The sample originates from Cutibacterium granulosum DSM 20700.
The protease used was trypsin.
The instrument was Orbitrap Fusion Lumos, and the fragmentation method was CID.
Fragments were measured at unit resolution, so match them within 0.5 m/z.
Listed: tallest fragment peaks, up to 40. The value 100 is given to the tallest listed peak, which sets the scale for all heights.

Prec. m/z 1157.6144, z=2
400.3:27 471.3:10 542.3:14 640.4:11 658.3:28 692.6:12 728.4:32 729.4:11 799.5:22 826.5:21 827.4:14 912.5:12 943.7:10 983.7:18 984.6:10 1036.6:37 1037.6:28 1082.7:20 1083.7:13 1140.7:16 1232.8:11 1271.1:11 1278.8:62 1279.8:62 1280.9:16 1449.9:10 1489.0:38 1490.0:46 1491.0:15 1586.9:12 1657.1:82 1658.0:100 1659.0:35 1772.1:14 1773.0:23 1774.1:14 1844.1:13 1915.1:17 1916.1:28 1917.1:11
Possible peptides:
1. GAAGSQADPAPIPVVALAGEAAPAGR: good
Elemental formula: C100H164N30O33 | Calculated monoisotopic mass: 2313.2077 Da | Precursor mass error: +2.8 ppm | Explained intensity: 79% | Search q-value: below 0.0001 | Neutral mass: 2313.214 Da | Residues whose order the peaks leave open: G1-A7, P9-A10, P11-I12, P13-V14, G19-E20, P23-R26
Annotation:
400.3 27 y4
471.3 10 y5
542.3 14 y6
640.4 11 b8-H2O
658.3 28 b8
692.6 12 ?
728.4 32 y8
729.4 11 y8 13C
799.5 22 y9
826.5 21 b10
827.4 14 b10 13C
912.5 12 y10
943.7 10 ?
983.7 18 y11
984.6 10 y11 13C
1036.6 37 b12
1037.6 28 b12 13C
1082.7 20 y12
1083.7 13 y12 13C
1140.7 16 ?
1232.8 11 b14
1271.1 11 ?
1278.8 62 y14
1279.8 62 y14 13C
1280.9 16 ?
1449.9 10 ?
1489.0 38 y16
1490.0 46 ?
1491.0 15 ?
1586.9 12 b18
1657.1 82 y18
1658.0 100 y18 13C
1659.0 35 ?
1772.1 14 y19
1773.0 23 b20
1774.1 14 b20 13C
1844.1 13 b21
1915.1 17 b22
1916.1 28 ?
1917.1 11 ?